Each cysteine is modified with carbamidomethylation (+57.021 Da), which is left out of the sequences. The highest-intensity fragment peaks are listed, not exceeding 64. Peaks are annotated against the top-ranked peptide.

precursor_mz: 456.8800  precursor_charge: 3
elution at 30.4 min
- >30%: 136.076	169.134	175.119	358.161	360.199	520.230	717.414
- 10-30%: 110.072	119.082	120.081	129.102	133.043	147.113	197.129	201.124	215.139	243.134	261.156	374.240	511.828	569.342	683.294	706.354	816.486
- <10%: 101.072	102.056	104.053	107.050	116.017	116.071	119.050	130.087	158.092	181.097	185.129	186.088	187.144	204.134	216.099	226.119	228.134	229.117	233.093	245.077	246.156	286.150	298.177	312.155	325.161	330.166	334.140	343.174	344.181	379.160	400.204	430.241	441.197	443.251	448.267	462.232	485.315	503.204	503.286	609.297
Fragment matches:
175.119 y1
360.199 y3
520.230 y4
683.294 y5
243.134 b2
358.161 b3
158.092 y1-NH3
286.150 y2-NH3
343.174 y3-NH3
503.204 y4-NH3
215.139 a2
330.166 a3
186.088 internal GQ
201.124 internal DL-CO
216.099 internal TN
229.117 internal DL
245.077 internal ED
379.160 internal TNY
101.072 imm Q
102.056 imm E
133.043 imm C(cam)
136.076 imm Y
Plausible peptides:
- LEDLTNYCGQR: 0.99
PTMs: only the fixed ones; Theoretical neutral mass: 1367.6140 Da; Mass error: +3.1 ppm; Bonds covered: 6 of 10; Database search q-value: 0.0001

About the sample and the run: Proteins were proteolysed with trypsin. For these spectra the fragmentation method was HCD.